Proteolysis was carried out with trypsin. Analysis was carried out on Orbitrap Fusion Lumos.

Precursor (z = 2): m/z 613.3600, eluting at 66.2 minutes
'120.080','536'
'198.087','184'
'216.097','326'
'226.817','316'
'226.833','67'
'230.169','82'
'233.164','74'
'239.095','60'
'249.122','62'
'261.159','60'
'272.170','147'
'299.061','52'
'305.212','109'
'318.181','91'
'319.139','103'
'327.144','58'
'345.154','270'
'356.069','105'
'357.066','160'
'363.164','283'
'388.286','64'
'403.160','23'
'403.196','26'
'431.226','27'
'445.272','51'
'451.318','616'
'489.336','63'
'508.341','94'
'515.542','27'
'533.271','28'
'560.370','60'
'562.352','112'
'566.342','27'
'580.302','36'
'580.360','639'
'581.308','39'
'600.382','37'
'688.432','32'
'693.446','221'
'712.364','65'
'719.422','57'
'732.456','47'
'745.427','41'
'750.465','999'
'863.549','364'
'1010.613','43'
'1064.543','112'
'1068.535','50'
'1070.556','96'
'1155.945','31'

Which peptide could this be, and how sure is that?
#1 NTFLGLEK[+304.2071] | 0.99

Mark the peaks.
451.318	y1+
580.360	y2+
693.446	y3+
750.465	y4+
863.549	y5+
1010.613	y6+
216.097	b2+
363.164	b3+
533.271	b5+
562.352	y2-H2O+
732.456	y4-H2O+
198.087	b2-H2O+
345.154	b3-H2O+
233.164	int FL-CO
249.122	int TF
261.159	int FL
318.181	int FLG
120.080	Imm-F
305.212	cleaved tag

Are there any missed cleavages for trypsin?
Zero missed sites.

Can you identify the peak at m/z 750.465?
The peak at m/z 750.465 is the ion y4+, which here means the last 4 residues (GLEK), charge 1+.

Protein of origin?
Alanine--tRNA ligase (alaS, P61698), residues 47 to 54.

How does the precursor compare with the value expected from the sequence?
Compared with the calculated m/z (613.3592), the error amounts to +1.3 ppm.